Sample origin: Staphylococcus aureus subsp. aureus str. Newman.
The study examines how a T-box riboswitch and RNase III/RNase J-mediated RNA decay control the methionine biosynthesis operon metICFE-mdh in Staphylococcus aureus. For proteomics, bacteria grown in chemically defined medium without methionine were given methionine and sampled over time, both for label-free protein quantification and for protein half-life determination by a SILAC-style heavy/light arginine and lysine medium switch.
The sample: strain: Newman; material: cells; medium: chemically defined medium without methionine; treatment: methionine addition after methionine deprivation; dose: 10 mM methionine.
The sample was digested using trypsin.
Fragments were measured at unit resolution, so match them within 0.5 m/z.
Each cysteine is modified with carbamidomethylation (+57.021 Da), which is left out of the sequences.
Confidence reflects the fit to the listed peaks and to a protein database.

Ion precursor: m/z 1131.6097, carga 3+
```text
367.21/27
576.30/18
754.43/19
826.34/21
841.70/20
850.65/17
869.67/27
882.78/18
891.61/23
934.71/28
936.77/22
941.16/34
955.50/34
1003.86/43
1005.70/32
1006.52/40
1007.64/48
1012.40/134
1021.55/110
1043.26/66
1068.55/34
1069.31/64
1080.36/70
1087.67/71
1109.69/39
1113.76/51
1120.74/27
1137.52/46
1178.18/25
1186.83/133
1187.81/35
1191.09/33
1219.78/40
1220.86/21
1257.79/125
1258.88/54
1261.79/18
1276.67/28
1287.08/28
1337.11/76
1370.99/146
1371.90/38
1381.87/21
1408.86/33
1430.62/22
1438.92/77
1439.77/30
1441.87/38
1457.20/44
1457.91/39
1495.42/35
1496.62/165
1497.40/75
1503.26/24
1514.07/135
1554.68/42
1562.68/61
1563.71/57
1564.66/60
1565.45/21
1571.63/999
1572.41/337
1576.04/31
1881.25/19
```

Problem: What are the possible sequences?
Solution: {"HQK[+8.0142]PTQLNPEGGILETEAAIHVSNVQLLDPK[+8.0142]": "confident, 99%"}

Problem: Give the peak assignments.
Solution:
y3 367.21
b15^2+ 826.34
y8 934.71
y17^2+ 936.77
b17^2+ 941.16
b8 955.50
b19^2+ 1012.40
y9 1021.55
b20^2+ 1068.55
y10 1120.74
b22^2+ 1186.83
y23^2+ 1219.78
y11 1257.79
y11 M+1 1258.88
y24^2+ 1276.67
y12 1370.99
y12 M+1 1371.90
b13 1408.86
y27-H2O^2+ 1438.92
y13 1441.87
y28^2+ 1496.62
b28^2+ 1514.07
y29^2+ 1564.66
b29^2+ 1571.63